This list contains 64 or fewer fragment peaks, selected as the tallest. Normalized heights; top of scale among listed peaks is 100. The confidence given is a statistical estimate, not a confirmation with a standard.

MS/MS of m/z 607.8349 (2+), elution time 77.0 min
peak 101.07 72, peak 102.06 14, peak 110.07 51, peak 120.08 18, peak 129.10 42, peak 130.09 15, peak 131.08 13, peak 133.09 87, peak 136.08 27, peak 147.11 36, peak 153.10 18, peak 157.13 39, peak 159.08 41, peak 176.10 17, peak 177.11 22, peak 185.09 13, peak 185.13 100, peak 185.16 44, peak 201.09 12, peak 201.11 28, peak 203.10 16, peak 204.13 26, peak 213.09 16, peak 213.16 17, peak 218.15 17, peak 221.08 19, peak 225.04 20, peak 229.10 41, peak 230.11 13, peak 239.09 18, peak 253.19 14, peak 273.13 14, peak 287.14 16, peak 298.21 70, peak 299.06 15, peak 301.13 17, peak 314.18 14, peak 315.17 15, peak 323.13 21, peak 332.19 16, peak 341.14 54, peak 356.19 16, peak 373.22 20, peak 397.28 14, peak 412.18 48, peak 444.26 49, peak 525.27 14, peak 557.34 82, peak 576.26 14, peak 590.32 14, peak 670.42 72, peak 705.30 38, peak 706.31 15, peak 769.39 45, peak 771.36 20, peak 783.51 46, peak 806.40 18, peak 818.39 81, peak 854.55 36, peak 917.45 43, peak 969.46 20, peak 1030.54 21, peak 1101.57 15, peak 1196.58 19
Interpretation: IALVIEDEQGK
Posterior probability: 99%
Modified residues: none; Formula: C53H91N13O19; Theoretical neutral mass: 1213.6554 Da; Mass error: -0.1 ppm; Matched intensity: 35%; Bond coverage: 9 of 10; Observed mass: 1213.655 Da
Peak assignments:
peak 101.07 72 = immonium Q, peak 102.06 14 = immonium E, peak 110.07 51 = ?, peak 120.08 18 = ?, peak 129.10 42 = y1-H2O, peak 130.09 15 = y1-NH3, peak 131.08 13 = ?, peak 133.09 87 = ?, peak 136.08 27 = ?, peak 147.11 36 = y1, peak 153.10 18 = ?, peak 157.13 39 = a2, peak 159.08 41 = ?, peak 176.10 17 = ?, peak 177.11 22 = ?, peak 185.09 13 = ?, peak 185.13 100 = b2, peak 185.16 44 = ?, peak 201.09 12 = ?, peak 201.11 28 = ?, peak 203.10 16 = ?, peak 204.13 26 = y2, peak 213.09 16 = ?, peak 213.16 17 = ?, peak 218.15 17 = ?, peak 221.08 19 = ?, peak 225.04 20 = ?, peak 229.10 41 = ?, peak 230.11 13 = ?, peak 239.09 18 = ?, peak 253.19 14 = ?, peak 273.13 14 = ?, peak 287.14 16 = ?, peak 298.21 70 = b3, peak 299.06 15 = ?, peak 301.13 17 = ?, peak 314.18 14 = y3-H2O, peak 315.17 15 = y3-NH3, peak 323.13 21 = ?, peak 332.19 16 = y3, peak 341.14 54 = ?, peak 356.19 16 = ?, peak 373.22 20 = ?, peak 397.28 14 = b4, peak 412.18 48 = ?, peak 444.26 49 = ?, peak 525.27 14 = ?, peak 557.34 82 = ?, peak 576.26 14 = y5, peak 590.32 14 = ?, peak 670.42 72 = ?, peak 705.30 38 = y6, peak 706.31 15 = ?, peak 769.39 45 = ?, peak 771.36 20 = ?, peak 783.51 46 = ?, peak 806.40 18 = ?, peak 818.39 81 = y7, peak 854.55 36 = ?, peak 917.45 43 = y8, peak 969.46 20 = ?, peak 1030.54 21 = y9, peak 1101.57 15 = y10, peak 1196.58 19 = ?

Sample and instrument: The sample was digested using trypsin. These are HCD spectra acquired on Q Exactive HF.